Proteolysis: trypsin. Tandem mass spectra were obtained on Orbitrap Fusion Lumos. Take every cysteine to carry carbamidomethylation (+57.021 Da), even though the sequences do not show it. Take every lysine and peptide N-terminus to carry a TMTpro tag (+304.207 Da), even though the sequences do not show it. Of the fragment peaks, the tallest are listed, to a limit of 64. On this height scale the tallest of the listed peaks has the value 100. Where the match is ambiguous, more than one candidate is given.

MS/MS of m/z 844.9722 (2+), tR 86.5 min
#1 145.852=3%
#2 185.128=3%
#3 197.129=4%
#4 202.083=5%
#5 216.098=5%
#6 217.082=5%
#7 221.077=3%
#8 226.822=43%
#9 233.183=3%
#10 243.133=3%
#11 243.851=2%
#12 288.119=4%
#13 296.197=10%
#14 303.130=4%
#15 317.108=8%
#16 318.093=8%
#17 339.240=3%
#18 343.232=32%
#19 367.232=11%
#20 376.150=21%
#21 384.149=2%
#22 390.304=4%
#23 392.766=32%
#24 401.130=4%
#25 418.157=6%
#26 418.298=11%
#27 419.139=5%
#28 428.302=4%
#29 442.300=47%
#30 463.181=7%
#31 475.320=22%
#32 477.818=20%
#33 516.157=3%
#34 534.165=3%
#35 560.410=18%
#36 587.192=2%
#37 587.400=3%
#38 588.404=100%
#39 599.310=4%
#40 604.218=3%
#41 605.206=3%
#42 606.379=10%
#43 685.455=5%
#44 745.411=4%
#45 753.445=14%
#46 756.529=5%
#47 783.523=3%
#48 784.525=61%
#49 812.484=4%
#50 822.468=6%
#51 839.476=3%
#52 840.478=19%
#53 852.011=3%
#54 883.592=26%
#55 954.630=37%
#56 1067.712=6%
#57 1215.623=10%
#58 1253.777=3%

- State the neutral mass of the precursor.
  1687.930 Da [(m/z − 1.00728) × 2].

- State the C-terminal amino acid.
  D (aspartate).

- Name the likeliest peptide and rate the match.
  LGIPVVAIADTNSD, very high

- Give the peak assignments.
  b3 = 588.404 | b5 = 784.525 | b7 = 954.630 | b6 = 883.592 | b2 = 475.320 | a3 = 560.410 | int GIPV = 367.232 | b1 = 418.298 | int PVV = 296.197 | y3-NH3 = 318.093 | y3-H2O = 317.108 | b8 = 1067.712 | y4-H2O = 418.157 | int DT = 217.082 | y4-NH3 = 419.139 | int NS = 202.083 | int TN = 216.098 | a5 = 756.529 | b4 = 685.455 | int PV = 197.129 | int ADT = 288.119 | a1 = 390.304 | int TNS = 303.130 | y5-NH3 = 534.165 | y6-NH3 = 605.206 | y6-H2O = 604.218 | y2 = 221.077 | b10 = 1253.777 | int AI = 185.128

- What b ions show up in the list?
  b1, b2, b3, b4, b5, b6, b7, b8 and b10.

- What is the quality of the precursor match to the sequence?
  m/z calculated: 844.9731. Resulting error: -1.1 ppm.

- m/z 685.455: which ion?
  Peak m/z 685.455 -> b4: the first 4 residues (LGIP), charge 1+.

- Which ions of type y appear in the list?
  y2.